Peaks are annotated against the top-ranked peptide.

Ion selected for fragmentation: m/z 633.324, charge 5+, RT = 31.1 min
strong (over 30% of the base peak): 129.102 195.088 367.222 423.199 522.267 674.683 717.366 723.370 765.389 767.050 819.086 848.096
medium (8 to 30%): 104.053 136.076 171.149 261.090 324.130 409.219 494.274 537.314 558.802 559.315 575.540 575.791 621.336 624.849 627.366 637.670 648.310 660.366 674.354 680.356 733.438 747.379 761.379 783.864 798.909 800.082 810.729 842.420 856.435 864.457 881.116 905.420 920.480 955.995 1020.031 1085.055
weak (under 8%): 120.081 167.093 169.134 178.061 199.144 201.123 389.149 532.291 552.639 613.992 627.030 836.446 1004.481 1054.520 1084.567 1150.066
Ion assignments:
767.050	y19+++
848.096	y22+++
522.267	b5+
367.222	y6++
723.370	y18+++
819.086	y21+++
423.199	b4+
195.088	b2+
765.389	b8+
717.366	b14-H2O++
324.130	b3+
621.336	b6+
537.314	y4+
104.053	M immonium
955.995	y16++
881.116	y23+++
660.366	y11++
624.849	y10++
856.435	y14++
864.457	b9+
747.379	b8-H2O+
733.438	y6+
680.356	y17+++
136.076	Y immonium
920.480	y15++
409.219	y3+
637.670	y16+++
1020.031	y17++
810.729	b22+++
800.082	y20+++
171.149	int. VV-CO
494.274	y8-NH3++
261.090	int. ME
389.149	int. MEQ
199.144	int. VV
613.992	y15+++
120.081	F immonium
167.093	a2+
1150.066	y19++
Proposed sequence: GHEVVVSGVMEQAKDNYAMLRDPVKSFR [high]
Molecular formula: C137H220N40O42S2; Share of listed intensity explained: 78%; Bonds covered: 18 of 27; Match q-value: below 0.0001; Protein match: Transcription termination factor Rho (rho, B2UR37); Taxon: Akkermansia muciniphila; Order not fixed by the main ion series: G1-H2, D15-Y17, M19-D22, P23-V24, S26-R28

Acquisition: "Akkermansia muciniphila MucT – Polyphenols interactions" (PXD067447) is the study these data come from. Derived from Akkermansia muciniphila ATCC BAA-835. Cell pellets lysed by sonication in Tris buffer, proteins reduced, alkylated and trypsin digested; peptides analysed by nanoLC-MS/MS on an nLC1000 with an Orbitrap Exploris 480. Experimental condition: strain: MucT (ATCC BAA-835); material: cells; medium: basal medium; treatment: vehicle control; time: 12 h. Proteolysis was carried out with trypsin. MS instrument: Orbitrap Exploris 480 | fragmentation: HCD.